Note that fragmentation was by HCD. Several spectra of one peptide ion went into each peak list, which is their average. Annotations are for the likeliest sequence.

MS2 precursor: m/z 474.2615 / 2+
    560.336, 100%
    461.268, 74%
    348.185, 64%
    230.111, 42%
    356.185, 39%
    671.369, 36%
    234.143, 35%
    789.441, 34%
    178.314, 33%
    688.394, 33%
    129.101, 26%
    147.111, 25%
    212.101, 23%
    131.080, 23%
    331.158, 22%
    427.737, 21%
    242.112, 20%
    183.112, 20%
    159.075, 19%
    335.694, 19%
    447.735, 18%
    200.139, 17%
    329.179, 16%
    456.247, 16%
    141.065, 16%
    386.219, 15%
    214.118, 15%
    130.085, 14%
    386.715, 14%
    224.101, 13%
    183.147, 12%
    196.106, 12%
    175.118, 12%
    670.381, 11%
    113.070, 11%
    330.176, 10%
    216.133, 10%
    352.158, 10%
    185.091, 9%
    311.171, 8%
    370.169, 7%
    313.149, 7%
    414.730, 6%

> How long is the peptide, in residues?
The peptide is 9 residues long.

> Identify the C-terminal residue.
It is lysine (K).

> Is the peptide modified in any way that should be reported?
No, none to report.

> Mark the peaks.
{"y1 +K": 147.111, "y2 +S": 234.143, "y3 +N": 348.185, "y4 +I": 461.268, "y5 +V": 560.336, "y6 +Q": 688.394, "y7 +T": 789.441, "b2 +GT": 159.075, "y1-H2O": 129.101, "y1-NH3": 130.085, "y2-H2O": 216.133, "y3-H2O": 330.176, "y3-NH3": 331.158, "y6-H2O": 670.381, "y6-NH3": 671.369, "y6-H2O^2": 335.694, "y7-H2O^2": 386.219, "y7-NH3^2": 386.715, "b2-H2O": 141.065, "b3-H2O": 242.112, "b4-H2O": 370.169, "a2": 131.080, "int(TQ-H2O)": 212.101, "int(TQ)": 230.111, "int(TQV-H2O)": 311.171, "int(TQV)": 329.179}

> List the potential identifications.
GTTQVINSK
Match probability: 99%

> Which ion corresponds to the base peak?
That's y5 at m/z 560.336, in other words the last 5 residues (VINSK), charge 1+.

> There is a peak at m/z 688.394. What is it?
The signal at m/z 688.394 is annotated y6: the last 6 residues (QVINSK), charge 1+.